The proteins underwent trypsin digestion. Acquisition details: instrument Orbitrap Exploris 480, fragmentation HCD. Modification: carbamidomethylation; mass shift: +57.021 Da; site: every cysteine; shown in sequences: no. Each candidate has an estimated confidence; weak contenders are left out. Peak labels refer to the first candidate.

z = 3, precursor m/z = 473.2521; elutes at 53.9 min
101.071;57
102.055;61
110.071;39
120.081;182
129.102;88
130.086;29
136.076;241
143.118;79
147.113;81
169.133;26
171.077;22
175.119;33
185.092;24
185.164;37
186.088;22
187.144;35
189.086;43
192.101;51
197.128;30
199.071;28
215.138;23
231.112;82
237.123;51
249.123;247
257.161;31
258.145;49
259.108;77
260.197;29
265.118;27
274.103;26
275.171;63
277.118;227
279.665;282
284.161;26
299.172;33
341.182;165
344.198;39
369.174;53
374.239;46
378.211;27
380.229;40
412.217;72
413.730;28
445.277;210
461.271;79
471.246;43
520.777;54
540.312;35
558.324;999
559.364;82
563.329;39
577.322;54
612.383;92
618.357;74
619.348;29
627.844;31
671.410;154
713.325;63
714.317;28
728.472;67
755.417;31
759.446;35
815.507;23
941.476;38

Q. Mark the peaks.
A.
y1: 175.119
y6: 618.357
y7: 755.417
y7++: 378.211
y8++: 413.730
y9: 941.476
y9++: 471.246
y10++: 520.777
y11++: 577.322
y12++: 627.844
b2: 265.118
y5-H2O++: 257.161
a2: 237.123
H immonium: 110.071
Y immonium: 136.076

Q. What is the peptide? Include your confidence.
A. YTLVDAHSATALR
ID confidence: 99%

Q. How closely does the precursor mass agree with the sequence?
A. m/z calculated: 473.2527. Resulting error: -1.2 ppm.